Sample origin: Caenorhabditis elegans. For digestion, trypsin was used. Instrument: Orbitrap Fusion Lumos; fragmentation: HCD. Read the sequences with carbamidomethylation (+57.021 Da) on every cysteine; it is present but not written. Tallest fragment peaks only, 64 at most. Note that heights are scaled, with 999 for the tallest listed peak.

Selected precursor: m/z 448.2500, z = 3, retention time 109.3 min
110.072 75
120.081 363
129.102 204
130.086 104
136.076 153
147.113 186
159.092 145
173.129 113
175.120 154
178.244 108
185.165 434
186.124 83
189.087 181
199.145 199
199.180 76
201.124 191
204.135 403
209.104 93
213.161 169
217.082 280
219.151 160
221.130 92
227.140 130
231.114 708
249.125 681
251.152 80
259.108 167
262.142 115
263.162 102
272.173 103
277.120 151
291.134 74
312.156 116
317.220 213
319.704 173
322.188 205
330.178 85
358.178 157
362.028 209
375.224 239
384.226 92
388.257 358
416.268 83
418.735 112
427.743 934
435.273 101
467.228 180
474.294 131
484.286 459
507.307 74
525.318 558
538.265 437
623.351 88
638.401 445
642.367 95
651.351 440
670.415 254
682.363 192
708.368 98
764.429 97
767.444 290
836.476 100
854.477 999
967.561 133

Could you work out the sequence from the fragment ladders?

Precursor neutral mass is 1341.728 Da (m/z 448.2500, charge state 3+).

y ladder, read from the C-terminal end, beginning with water plus a proton (19.018):
y1 147.113: +128.095 = K
y2 204.135: +57.022 = G
y3 317.220: +113.085 = L/I
y4 388.257: +71.037 = A
y5 525.318: +137.061 = H
y6 638.401: +113.083 = L/I
y7 767.444: +129.043 = E
y8 854.477: +87.033 = S
y9 967.561: +113.084 = L/I
Taking the last y ion from MH+ leaves 375.17 = a stretch that the mass alone does not identify

Partial sequence: [gap 375.17]LSELHALGK. L is written for L/I.

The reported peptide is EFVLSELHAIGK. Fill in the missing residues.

EFV accounts for the 375.17 gap (calc. 375.179).
Calculated mass 1341.729 Da; observed 1341.728 Da.

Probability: 0.99
Ion assignments: 110.07: imm. H | 120.08: imm. F | 129.10: y1-H2O | 130.09: y1-NH3 | 147.11: y1 | 173.13: internal-LS-CO | 185.17: internal-VL-CO | 186.12: y2-H2O | 189.09: internal-SE-CO | 201.12: internal-LS | 204.14: y2 | 209.10: internal-HA | 213.16: internal-VL | 217.08: internal-SE | 249.13: a2 | 251.15: internal-LH | 259.11: b2-H2O | 263.16: y5++ | 277.12: b2 | 317.22: y3 | 319.70: y6++ | 322.19: internal-LHA | 358.18: b3-H2O | 375.22: y7-H2O++ | 384.23: y7++ | 388.26: y4 | 418.74: y8-H2O++ | 427.74: y8++ | 435.27: internal-LHAI | 467.23: internal-SELH | 484.29: y9++ | 525.32: y5 | 638.40: y6 | 767.44: y7 | 854.48: y8 | 967.56: y9